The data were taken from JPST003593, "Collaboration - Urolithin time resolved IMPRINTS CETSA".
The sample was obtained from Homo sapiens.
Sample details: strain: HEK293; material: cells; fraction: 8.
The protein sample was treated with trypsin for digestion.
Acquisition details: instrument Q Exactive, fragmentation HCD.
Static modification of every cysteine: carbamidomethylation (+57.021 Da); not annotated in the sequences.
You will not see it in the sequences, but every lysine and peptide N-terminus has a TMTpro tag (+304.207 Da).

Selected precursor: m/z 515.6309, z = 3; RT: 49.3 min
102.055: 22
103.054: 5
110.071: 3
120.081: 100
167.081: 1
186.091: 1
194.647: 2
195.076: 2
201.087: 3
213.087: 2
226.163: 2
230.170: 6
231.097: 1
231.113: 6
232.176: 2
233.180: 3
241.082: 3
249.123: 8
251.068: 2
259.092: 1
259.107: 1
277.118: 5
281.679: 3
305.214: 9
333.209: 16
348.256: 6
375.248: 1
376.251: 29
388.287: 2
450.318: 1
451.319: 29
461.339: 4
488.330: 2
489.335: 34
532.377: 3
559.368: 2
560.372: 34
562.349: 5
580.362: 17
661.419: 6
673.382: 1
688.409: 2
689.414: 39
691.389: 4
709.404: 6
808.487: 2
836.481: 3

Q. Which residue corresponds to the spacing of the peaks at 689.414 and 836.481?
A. The peaks are 147.067 apart, matching phenylalanine (F) with residue mass 147.068.

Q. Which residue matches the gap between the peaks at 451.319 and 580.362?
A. Subtraction gives 129.043, which matches the residue mass of glutamate (E) (129.043).

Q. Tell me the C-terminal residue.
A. K (lysine).

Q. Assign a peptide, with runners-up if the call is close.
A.
1. ALAEFEEK, probability 99%

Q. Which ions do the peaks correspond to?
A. 451.319 = y1; 226.163 = y1^2; 580.362 = y2; 709.404 = y3; 376.251 = b1; 489.335 = b2; 560.372 = b3; 689.414 = b4; 836.481 = b5; 562.349 = y2-H2O; 281.679 = y2-H2O^2; 691.389 = y3-H2O; 348.256 = a1; 461.339 = a2; 532.377 = a3; 661.419 = a4; 808.487 = a5; 201.087 = internal-AE; 231.097 = internal-EE-CO; 241.082 = internal-EE-H2O; 249.123 = internal-EF-CO; 259.092 = internal-EE; 259.107 = internal-EF-H2O; 277.118 = internal-EF; 102.055 = imm(E); 120.081 = imm(F); 305.214 = intact tag

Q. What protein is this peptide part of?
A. Protein FAM133A (FAM133A, Q8N9E0), residues 57 to 64; number of other genes with the same peptide: 1.